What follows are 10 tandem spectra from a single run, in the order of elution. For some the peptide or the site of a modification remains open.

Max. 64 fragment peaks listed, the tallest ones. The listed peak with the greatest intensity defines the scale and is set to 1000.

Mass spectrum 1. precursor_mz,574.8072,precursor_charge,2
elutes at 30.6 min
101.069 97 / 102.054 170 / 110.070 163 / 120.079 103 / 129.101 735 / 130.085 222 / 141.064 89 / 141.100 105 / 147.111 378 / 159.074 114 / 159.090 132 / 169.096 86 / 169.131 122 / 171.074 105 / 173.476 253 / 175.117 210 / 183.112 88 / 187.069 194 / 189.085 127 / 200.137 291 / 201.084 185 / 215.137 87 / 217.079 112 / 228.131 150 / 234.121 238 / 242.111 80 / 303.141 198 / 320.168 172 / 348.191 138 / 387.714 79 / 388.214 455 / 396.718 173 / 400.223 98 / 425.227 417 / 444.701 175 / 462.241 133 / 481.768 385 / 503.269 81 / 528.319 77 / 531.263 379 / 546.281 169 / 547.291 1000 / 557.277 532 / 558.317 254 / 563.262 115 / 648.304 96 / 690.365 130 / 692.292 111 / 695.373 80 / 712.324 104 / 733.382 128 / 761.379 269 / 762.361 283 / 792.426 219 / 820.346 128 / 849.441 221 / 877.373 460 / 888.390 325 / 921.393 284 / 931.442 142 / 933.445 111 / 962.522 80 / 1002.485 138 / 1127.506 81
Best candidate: GELGPHGLP(+15.99)GAK
Certainty: 75%
Other possibilities: other 25%
Marked peaks: 147.111 = y1; 388.214 = y4; 558.317 = y6; 695.373 = y7; 348.191 = y7²⁺; 792.426 = y8; 396.718 = y8²⁺; 849.441 = y9; 425.227 = y9²⁺; 962.522 = y10; 481.768 = y10²⁺; 187.069 = b2; 648.304 = b7; 761.379 = b8; 931.442 = b10; 1002.485 = b11; 129.101 = y1-H2O; 130.085 = y1-NH3; 200.137 = y2-H2O; 159.074 = a2; 242.111 = int P(+15.99)GA; 102.054 = E immonium; 110.070 = H immonium

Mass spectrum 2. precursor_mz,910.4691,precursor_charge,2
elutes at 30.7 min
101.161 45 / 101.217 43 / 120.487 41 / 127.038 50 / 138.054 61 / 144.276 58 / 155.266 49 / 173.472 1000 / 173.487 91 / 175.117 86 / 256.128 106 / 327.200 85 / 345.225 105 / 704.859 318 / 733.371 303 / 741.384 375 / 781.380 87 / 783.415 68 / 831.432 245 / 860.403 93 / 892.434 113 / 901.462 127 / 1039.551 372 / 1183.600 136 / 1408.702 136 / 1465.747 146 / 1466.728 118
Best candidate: TGPVGPQGSP(+15.99)GKP(+15.99)GPEGLR
Certainty: 70%
Other possibilities: other 30%
Marked peaks: 175.117 = y1; 345.225 = y3; 741.384 = y7; 1039.551 = y10; 1183.600 = y12; 1408.702 = y14; 704.859 = y14²⁺; 1465.747 = y15; 733.371 = y15²⁺; 831.432 = y17²⁺; 256.128 = b3; 781.380 = b9; 901.462 = p-H2O²⁺

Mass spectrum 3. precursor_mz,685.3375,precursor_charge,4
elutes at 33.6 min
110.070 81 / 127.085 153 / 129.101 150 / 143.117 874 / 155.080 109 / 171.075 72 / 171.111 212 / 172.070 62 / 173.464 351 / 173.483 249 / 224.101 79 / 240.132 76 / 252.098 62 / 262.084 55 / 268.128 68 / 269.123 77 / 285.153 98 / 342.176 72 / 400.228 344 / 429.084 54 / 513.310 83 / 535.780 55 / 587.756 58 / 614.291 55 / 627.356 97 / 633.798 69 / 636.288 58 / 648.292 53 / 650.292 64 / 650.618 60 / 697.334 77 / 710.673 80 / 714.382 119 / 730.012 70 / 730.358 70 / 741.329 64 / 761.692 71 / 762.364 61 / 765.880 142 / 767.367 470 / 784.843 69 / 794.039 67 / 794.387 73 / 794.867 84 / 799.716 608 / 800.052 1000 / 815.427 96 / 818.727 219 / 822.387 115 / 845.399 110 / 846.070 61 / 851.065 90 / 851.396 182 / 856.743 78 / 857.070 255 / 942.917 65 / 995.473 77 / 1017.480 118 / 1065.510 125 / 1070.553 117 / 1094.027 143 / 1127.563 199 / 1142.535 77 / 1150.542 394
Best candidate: GLNGPP(+15.99)GP(+15.99)P(+15.99)GRPAEHEGPGTTSNIAGPR
Certainty: 35%
Other possibilities: GLNGPP(+15.99)GPP(+15.99)GRP(+15.99)AEHEGPGTTSNIAGPR 35%; other 30%
Too few site-determining ions to place the modification firmly.
Marked peaks under the best match: 400.228 = y4; 513.310 = y5; 627.356 = y6; 714.382 = y7; 815.427 = y8; 1070.553 = y11; 535.780 = y11²⁺; 1127.563 = y12; 697.334 = y14²⁺; 1065.510 = y21²⁺; 710.673 = y21³⁺; 1094.027 = y22²⁺; 1150.542 = y23²⁺; 767.367 = y23³⁺; 799.716 = y24³⁺; 818.727 = y25³⁺; 614.291 = y25⁴⁺; 856.743 = y26³⁺; 171.111 = b2; 285.153 = b3; 342.176 = b4; 268.128 = b3-NH3; 143.117 = a2; 127.085 = int GP-CO; 155.080 = int GP; 171.075 = int P(+15.99)G; 172.070 = int NG; 269.123 = int NGP; 110.070 = H immonium; 800.052 = y24³⁺ M+1

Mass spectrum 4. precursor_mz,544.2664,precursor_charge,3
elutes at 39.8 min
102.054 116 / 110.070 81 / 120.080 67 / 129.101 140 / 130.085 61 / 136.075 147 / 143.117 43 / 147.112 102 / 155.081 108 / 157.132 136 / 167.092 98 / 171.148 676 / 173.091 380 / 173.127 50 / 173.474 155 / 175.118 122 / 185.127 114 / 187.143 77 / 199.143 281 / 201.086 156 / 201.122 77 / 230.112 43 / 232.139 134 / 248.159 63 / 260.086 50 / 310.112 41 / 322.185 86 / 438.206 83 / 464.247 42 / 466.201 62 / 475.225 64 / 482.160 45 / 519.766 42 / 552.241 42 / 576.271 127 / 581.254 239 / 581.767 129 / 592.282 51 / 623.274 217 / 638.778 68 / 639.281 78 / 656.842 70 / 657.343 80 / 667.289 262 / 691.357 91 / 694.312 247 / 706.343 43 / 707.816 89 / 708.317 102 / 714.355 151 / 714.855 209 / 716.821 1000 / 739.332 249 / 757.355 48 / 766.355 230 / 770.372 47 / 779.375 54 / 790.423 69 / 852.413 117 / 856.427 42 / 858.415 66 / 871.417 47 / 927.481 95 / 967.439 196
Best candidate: VVVGDH(+57.02)DIYTNEGR
Certainty: 70%
Other possibilities: other 30%
Marked peaks: 175.118 = y1; 232.139 = y2; 475.225 = y4; 576.271 = y5; 739.332 = y6; 852.413 = y7; 967.439 = y8; 638.778 = y10²⁺; 667.289 = y11²⁺; 716.821 = y12²⁺; 766.355 = y13²⁺; 199.143 = b2; 707.816 = y12-H2O²⁺; 757.355 = y13-H2O²⁺; 171.148 = a2; 310.112 = int DH(+57.02); 466.201 = int VGDH(+57.02); 482.160 = int GDH(+57.02)D; 102.054 = E immonium; 110.070 = H immonium; 136.075 = Y immonium; 639.281 = y10²⁺ M+1; 708.317 = y12-H2O²⁺ M+1

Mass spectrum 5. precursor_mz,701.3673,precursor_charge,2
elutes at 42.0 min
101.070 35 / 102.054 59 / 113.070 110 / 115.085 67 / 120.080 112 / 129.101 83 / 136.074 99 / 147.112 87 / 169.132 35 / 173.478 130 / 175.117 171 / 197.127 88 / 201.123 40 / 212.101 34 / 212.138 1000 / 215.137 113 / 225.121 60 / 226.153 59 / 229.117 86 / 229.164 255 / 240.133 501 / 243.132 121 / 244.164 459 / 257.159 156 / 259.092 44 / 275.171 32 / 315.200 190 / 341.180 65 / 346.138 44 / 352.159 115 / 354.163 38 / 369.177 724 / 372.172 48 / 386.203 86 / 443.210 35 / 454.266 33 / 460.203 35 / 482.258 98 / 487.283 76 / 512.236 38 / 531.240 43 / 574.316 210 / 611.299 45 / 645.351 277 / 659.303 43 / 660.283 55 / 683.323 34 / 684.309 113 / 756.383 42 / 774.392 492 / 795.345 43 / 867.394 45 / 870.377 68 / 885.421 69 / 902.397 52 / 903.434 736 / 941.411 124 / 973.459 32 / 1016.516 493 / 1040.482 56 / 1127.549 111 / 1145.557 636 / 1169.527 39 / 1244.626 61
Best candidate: RVELEEASTAAPK selected as M+1
Certainty: 90%
Marked peaks: 147.112 = y1; 244.164 = y2; 315.200 = y3; 487.283 = y5; 574.316 = y6; 645.351 = y7; 774.392 = y8; 903.434 = y9; 1016.516 = y10; 1145.557 = y11; 1244.626 = y12; 756.383 = b6; 129.101 = y1-H2O; 226.153 = y2-H2O; 885.421 = y9-H2O; 1127.549 = y11-H2O; 201.123 = int VE-CO; 215.137 = int EL-CO; 225.121 = int EL-H2O; 229.117 = int VE; 240.133 = int AAP; 243.132 = int EL; 259.092 = int EE; 341.180 = int TAAP; 354.163 = int ELE-H2O; 372.172 = int ELE; 443.210 = int LEEA; 102.054 = E immonium

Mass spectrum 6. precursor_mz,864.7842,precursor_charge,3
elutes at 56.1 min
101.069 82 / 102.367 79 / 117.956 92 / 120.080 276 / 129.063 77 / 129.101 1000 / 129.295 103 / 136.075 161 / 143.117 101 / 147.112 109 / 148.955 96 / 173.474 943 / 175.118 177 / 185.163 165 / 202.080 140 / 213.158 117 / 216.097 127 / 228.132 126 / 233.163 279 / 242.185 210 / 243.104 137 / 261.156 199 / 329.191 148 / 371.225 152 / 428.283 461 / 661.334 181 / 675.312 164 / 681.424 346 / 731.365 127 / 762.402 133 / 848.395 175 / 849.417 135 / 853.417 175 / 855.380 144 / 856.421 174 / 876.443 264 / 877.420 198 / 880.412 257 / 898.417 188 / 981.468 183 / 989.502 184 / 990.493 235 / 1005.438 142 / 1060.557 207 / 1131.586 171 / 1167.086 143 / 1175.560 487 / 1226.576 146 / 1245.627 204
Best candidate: IKELEAQYNKNEAALNTALSENK selected as M+1
Certainty: 85%
Other possibilities: other 15%
Marked peaks: 147.112 = y1; 261.156 = y2; 661.334 = y6; 762.402 = y7; 876.443 = y8; 989.502 = y9; 1060.557 = y10; 1131.586 = y11; 1175.560 = y21²⁺; 242.185 = b2; 371.225 = b3; 129.101 = y1-H2O; 981.468 = y18-NH3²⁺; 1167.086 = y21-NH3²⁺; 101.069 = Q immonium; 136.075 = Y immonium

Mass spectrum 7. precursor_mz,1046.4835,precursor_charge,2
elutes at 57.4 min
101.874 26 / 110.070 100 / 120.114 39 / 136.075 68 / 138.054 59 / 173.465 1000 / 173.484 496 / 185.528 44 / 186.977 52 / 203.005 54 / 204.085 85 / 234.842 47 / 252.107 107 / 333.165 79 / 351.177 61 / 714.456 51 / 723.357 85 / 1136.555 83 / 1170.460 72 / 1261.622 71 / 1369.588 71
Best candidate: HNVSWVVVGDENYGEGSSR selected as M+1
Certainty: 60%
Other possibilities: other 40%
Marked peaks: 1170.460 = y11; 252.107 = b2; 351.177 = b3; 723.357 = b6; 333.165 = b3-H2O; 110.070 = H immonium; 136.075 = Y immonium

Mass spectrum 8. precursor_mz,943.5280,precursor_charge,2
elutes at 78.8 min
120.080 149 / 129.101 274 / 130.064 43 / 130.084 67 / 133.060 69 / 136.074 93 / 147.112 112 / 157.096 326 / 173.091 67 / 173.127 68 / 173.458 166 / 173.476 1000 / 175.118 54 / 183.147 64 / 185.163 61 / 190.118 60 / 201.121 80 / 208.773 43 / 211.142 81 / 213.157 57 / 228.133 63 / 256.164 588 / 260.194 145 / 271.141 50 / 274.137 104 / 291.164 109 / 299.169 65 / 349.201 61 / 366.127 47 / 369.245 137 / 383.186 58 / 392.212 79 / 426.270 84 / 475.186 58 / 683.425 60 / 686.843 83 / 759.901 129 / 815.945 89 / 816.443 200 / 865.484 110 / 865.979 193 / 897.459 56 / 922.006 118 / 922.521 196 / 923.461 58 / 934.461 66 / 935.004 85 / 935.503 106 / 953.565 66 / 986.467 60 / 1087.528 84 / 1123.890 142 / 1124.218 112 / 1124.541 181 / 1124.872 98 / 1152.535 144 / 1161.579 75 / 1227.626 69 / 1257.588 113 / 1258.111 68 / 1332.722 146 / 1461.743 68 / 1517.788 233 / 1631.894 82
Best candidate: (+43.01)-IVIGQSYENRPLNVLK
Certainty: 40%
Other possibilities: other 60%
Marked peaks: 147.112 = y1; 260.194 = y2; 953.565 = y8; 1332.722 = y11; 1517.788 = y13; 815.945 = y14²⁺; 865.484 = y15²⁺; 157.096 = b1; 256.164 = b2; 369.245 = b3; 426.270 = b4; 130.084 = y1-NH3; 129.101 = a1; 935.004 = p-NH3²⁺; 299.169 = int IGQ; 136.074 = Y immonium; 865.979 = y15²⁺ M+1; 935.503 = p-NH3²⁺ M+1

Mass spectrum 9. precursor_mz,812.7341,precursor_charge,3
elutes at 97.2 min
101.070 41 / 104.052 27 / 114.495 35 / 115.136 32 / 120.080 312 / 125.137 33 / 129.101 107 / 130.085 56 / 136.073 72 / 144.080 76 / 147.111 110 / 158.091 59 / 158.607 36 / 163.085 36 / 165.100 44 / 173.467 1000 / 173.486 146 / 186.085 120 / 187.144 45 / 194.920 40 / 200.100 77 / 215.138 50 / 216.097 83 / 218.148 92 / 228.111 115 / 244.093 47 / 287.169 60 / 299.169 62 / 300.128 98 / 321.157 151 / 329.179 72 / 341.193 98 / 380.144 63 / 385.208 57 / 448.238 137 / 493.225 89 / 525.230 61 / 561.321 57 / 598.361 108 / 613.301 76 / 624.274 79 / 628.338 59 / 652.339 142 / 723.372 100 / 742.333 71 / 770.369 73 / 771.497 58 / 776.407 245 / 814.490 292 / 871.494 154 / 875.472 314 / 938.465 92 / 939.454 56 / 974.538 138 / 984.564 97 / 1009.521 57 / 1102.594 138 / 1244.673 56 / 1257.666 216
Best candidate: NANLEAEFSTDAAQVVSQITEAK
Certainty: 99%
Marked peaks: 147.111 = y1; 218.148 = y2; 448.238 = y4; 561.321 = y5; 776.407 = y7; 875.472 = y8; 974.538 = y9; 1102.594 = y10; 1244.673 = y12; 186.085 = b2; 300.128 = b3; 613.301 = b6; 742.333 = b7; 129.101 = y1-H2O; 130.085 = y1-NH3; 329.179 = y3-H2O; 939.454 = y18-NH3²⁺; 525.230 = b5-NH3; 158.091 = a2; 299.169 = int ANL; 101.070 = Q immonium; 120.080 = F immonium

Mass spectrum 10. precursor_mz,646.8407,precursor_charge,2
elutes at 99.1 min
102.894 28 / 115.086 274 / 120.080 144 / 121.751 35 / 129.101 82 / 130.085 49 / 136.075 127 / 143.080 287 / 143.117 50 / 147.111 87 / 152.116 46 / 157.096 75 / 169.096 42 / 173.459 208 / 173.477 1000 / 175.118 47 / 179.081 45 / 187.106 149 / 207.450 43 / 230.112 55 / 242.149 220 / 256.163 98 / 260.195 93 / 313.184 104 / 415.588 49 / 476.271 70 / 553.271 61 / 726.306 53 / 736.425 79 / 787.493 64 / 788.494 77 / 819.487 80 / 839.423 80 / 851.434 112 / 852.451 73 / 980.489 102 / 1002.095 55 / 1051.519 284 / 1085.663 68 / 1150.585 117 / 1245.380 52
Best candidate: (+43.01)-VVAEDFLTDIK
Certainty: 85%
Other possibilities: other 15%
Marked peaks: 147.111 = y1; 260.195 = y2; 476.271 = y4; 736.425 = y6; 851.434 = y7; 980.489 = y8; 1051.519 = y9; 1150.585 = y10; 143.080 = b1; 242.149 = b2; 313.184 = b3; 129.101 = y1-H2O; 130.085 = y1-NH3; 115.086 = a1; 120.080 = F immonium

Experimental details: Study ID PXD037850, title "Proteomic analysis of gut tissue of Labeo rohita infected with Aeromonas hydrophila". Taxon: Labeo rohita. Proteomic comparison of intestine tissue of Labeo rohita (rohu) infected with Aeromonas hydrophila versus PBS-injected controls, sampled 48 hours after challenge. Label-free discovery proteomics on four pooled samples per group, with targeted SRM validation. The peptides result from digestion with trypsin. MS instrument: Orbitrap Fusion | fragmentation: HCD.